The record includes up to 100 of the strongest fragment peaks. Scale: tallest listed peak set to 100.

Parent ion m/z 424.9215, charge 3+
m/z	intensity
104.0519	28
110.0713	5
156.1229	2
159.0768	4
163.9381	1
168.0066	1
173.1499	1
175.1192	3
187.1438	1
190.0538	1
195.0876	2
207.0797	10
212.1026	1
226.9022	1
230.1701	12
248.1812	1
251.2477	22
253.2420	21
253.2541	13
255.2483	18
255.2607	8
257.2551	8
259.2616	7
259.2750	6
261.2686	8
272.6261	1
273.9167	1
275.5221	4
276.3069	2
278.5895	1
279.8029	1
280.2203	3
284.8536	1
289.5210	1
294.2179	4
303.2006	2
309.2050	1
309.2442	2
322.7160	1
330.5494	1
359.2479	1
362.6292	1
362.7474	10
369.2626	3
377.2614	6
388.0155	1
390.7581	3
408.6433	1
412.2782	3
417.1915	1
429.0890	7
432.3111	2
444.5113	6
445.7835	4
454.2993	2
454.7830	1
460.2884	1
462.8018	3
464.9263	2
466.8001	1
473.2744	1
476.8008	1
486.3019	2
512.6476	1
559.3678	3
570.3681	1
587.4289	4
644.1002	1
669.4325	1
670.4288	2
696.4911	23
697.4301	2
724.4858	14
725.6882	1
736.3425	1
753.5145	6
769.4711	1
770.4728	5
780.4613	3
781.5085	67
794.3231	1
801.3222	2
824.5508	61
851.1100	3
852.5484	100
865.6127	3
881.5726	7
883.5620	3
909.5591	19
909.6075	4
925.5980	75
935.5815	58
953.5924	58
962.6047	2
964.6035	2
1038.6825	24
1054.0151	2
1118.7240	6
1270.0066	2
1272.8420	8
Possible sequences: {"[TMT6plex]-K[TMT6plex]HGATIMG": 0.90}
Theoretical neutral mass: 1271.7426 Da | Mass error: +0.1 ppm | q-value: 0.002 | Taxon: Cyprinodon variegatus | Precursor neutral mass: 1271.743 Da | Peptide ends: one end was not made by the enzyme | Order taken from the database: M7-G8
Ion assignments: 207.0797 (y2), 587.4289 (b1), 294.2179 (b1^2+), 724.4858 (b2), 362.7474 (b2^2+), 781.5085 (b3), 852.5484 (b4), 953.5924 (b5), 935.5815 (b5-H2O), 696.4911 (a2), 753.5145 (a3), 824.5508 (a4), 925.5980 (a5), 195.0876 (int(HG)), 104.0519 (Imm-M), 110.0713 (Imm-H), 230.1701 (tag ion)

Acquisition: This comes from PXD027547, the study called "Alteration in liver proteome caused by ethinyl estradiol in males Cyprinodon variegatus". The origin of the sample is Cyprinodon variegatus. The proteins underwent trypsin digestion. Instrument: LTQ Orbitrap Elite.